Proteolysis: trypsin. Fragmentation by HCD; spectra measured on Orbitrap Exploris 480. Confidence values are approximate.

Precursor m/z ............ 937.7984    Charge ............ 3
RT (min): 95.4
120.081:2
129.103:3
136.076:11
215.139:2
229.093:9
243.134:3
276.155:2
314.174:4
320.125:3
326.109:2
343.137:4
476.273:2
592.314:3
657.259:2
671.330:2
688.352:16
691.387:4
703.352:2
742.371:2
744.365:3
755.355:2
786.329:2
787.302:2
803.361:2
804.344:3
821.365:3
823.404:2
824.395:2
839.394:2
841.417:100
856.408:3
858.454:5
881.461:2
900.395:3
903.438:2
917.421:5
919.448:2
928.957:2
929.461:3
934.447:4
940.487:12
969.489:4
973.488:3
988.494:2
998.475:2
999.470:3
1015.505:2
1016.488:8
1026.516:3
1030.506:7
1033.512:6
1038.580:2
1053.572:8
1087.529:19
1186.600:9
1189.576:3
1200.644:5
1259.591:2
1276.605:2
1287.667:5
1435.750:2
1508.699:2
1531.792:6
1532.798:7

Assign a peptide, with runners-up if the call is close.
IEAIDEANLGYSYSVVGGDGLPDTVEK
Estimated confidence: secure, 99%

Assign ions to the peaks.
y1-H2O	129.10
Y immonium	136.08
a2	215.14
b2	243.13
y2	276.16
b3	314.17
y4	476.27
b6	671.33
y6	688.35
b7	742.37
b8	856.41
y8	858.45
b9	969.49
y9	973.49
b10	1026.52
y10	1030.51
y11	1087.53
y12	1186.60
b11	1189.58
b12-NH3	1259.59
b12	1276.61
b14-H2O	1508.70
Looks chimeric with: NNNPFSFLVPPQESQR, 2+, precursor 937.47. Ions: b2 229.09, b3 343.14, y6 744.37, b7 821.37, y7 841.42, b8 934.45, y8 940.49, b9 1033.51, y9 1053.57, y10 1200.64, y11 1287.67, y13 1531.79